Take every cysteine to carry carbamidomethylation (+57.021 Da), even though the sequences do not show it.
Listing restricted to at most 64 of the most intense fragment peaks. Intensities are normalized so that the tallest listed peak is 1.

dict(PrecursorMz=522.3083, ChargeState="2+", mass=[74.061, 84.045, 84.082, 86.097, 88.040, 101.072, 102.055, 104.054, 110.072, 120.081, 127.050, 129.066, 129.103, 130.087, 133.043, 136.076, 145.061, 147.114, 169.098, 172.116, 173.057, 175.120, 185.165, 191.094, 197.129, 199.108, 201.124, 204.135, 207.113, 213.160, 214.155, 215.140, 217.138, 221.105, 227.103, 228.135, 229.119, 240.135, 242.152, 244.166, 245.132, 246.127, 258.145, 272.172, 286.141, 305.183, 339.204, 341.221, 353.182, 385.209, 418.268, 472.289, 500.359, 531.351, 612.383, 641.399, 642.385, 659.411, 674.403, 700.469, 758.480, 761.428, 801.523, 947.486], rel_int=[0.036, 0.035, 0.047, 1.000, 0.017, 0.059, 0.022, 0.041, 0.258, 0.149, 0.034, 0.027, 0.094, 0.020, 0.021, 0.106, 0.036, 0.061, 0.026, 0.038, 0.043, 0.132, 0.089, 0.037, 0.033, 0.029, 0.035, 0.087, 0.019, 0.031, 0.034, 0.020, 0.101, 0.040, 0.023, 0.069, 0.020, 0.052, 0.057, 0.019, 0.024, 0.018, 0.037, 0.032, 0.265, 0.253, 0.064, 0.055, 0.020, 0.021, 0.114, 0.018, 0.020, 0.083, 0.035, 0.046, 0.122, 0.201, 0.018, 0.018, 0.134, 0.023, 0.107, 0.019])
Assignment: GDLVQIITGK
Estimated probability: 99%
Elemental formula: C46H82N12O15
Calculated mass: 1042.6023 Da
Precursor error: -0.2 ppm
Matched intensity: 67%
Backbone bonds with an ion: 8 of 9
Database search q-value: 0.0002
Explained peaks: 86.097 = L/I immonium; 286.141 = b3; 305.183 = y3; 659.411 = y6; 758.480 = y7; 642.385 = y6-NH3; 418.268 = y4; 129.103 = y1-H2O; 185.165 = int. LV-CO; 204.135 = y2; 531.351 = y5; 228.135 = int. VQ; 147.114 = y1; 101.072 = Q immonium; 242.152 = int. QI; 341.221 = int. LVQ; 84.082 = K-NH3 immonium; 641.399 = y6-H2O; 173.057 = b2; 258.145 = a3; 74.061 = T immonium; 145.061 = a2; 201.124 = int. DL-CO; 84.045 = Q-NH3 immonium; 214.155 = int. QI-CO; 197.129 = int. IT-H2O; 213.160 = int. LV; 385.209 = b4; 215.140 = int. IT; 130.087 = y1-NH3; 229.119 = int. DL; 88.040 = D immonium

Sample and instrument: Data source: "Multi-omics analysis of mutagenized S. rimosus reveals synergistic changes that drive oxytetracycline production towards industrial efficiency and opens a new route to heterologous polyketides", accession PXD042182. The specimen is from Streptomyces rimosus subsp. rimosus. Sample details: material: cells. Proteins were proteolysed with trypsin. Instrument = Q Exactive HF. Fragment peaks have been charge-reduced to 1+ wherever their charge could be determined.